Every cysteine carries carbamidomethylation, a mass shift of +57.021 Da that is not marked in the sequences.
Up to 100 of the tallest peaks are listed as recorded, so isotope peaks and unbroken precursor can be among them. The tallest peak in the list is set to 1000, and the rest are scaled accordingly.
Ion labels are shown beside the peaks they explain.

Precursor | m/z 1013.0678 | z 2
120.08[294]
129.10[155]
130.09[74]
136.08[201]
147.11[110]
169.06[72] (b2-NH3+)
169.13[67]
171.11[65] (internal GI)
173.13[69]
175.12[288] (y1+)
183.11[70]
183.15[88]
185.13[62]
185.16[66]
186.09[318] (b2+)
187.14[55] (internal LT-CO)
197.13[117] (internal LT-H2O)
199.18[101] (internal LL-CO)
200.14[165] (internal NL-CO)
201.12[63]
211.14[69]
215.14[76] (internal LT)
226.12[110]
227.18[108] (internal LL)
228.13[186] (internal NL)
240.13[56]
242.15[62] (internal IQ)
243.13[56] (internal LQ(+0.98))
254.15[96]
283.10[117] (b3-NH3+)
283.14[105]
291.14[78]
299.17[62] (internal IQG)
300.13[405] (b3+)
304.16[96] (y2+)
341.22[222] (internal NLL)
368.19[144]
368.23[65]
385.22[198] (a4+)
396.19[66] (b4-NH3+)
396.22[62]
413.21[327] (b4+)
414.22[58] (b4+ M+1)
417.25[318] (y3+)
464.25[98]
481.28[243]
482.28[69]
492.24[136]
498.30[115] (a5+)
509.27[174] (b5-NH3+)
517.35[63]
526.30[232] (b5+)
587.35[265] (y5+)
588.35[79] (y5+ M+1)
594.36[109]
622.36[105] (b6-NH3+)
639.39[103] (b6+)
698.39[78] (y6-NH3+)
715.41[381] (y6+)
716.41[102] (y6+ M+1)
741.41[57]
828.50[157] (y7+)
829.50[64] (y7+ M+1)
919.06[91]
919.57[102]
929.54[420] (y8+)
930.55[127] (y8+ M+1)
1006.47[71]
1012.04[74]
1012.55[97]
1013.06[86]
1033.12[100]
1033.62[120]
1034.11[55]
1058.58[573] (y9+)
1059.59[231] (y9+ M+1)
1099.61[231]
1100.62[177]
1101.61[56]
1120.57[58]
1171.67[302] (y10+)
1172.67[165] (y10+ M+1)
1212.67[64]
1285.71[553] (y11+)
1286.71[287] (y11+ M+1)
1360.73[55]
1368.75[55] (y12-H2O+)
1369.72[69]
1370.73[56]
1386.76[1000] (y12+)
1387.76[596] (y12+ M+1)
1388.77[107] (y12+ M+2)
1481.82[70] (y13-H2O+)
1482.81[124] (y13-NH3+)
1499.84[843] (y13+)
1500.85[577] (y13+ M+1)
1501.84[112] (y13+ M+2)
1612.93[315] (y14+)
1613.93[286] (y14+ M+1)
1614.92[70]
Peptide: GQNLLLTNLQ(+0.98)TIQGILER (secure)
Modifications: deamidation on Q10
Theoretical neutral mass: 2024.1266 Da
Error: -2.7 ppm
Share of listed intensity explained: 73%
Bonds covered: 15 of 17
Organism: Homo sapiens
Neutral mass: 2024.121 Da
Order not shown by the fragments: G1-Q2, G14-I15

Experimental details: Material from Homo sapiens was analysed. Recorded for this sample: run type: fraction series; strain: HEK293; material: cells; dose: 250 µg peptide; fraction: 05. enzyme=trypsin. Fragmentation: HCD.